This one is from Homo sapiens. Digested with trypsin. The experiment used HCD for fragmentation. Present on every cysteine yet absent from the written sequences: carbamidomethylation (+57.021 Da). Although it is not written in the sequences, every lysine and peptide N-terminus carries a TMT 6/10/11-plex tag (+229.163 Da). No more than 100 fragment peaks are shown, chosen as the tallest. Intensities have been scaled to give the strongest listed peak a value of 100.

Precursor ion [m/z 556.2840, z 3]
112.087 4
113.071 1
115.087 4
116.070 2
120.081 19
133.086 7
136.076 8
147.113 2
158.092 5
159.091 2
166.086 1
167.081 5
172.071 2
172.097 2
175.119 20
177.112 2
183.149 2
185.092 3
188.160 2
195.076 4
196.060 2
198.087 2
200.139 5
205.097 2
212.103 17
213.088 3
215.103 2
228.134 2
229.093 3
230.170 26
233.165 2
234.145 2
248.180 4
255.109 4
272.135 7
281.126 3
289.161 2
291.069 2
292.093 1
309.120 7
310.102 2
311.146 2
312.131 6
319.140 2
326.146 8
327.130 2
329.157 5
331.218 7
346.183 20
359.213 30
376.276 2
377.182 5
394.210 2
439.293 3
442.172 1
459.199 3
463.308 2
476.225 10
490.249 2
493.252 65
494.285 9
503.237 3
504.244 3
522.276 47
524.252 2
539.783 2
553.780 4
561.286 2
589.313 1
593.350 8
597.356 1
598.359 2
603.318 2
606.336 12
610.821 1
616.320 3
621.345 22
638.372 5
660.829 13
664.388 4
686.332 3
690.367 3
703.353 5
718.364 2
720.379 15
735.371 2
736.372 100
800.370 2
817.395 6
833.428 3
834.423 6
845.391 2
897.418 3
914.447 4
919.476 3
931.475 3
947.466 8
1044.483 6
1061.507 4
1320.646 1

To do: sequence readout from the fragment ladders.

The neutral mass calculated from the precursor m/z 556.2840 and charge 3+ is 1665.830 Da.

The y ladder begins at 19.018 (water plus a proton) and is read from the C-terminus:
y1 175.119: +156.101 = R
y2 289.161: +114.042 = N
y3 346.183: +57.022 = G
y4 493.252: +147.069 = F
y5 606.336: +113.084 = L/I
y6 720.379: +114.043 = N
y7 834.423: +114.044 = N
y8 931.475: +97.052 = P
From: last y ion; to: whole peptide (MH+); difference: 735.36 = a stretch of undetermined residues

b ladder, read from the N-terminal end, beginning with a proton (1.007):
b1 359.213: +358.206 = E with the terminal +229.16
b2 522.276: +163.063 = Y
b3 621.345: +99.069 = V
b4 736.372: +115.027 = D
b5 833.428: +97.056 = P
b6 947.466: +114.038 = N
b7 1061.507: +114.041 = N

EYVDPNNIFGNR, calculated mass 1665.831 Da, is the peptide that was matched. Note that the steps do not separate L from I.

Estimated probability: 0.99
Fragment annotation: 736.372: b4; 493.252: y4; 522.276: b2; 359.213: b1; 230.170: whole tag; 621.345: b3; 346.183: y3; 175.119: y1; 120.081: immonium F; 212.103: PN internal; 720.379: y6; 606.336: y5; 476.225: y4-NH3; 494.285: a2; 326.146: PNN internal; 593.350: a3; 136.076: immonium Y; 947.466: b6; 331.218: a1; 272.135: y2-NH3; 834.423: y7; 817.395: y7-NH3; 1044.483: b7-NH3; 329.157: y3-NH3; 200.139: NI-CO internal; 703.353: y6-NH3; 158.092: y1-NH3; 914.447: y8-NH3; 112.087: immonium R-NH3; 1061.507: b7; 931.475: y8; 833.428: b5; 919.476: a6; 185.092: DP-CO internal; 229.093: NN internal; 213.088: DP internal; 289.161: y2; 319.140: FGN internal; 205.097: FG internal; 228.134: NI internal; 327.130: DPN internal; 215.103: VD internal; 718.364: b4-H2O; 172.071: GN internal; 589.313: y5-NH3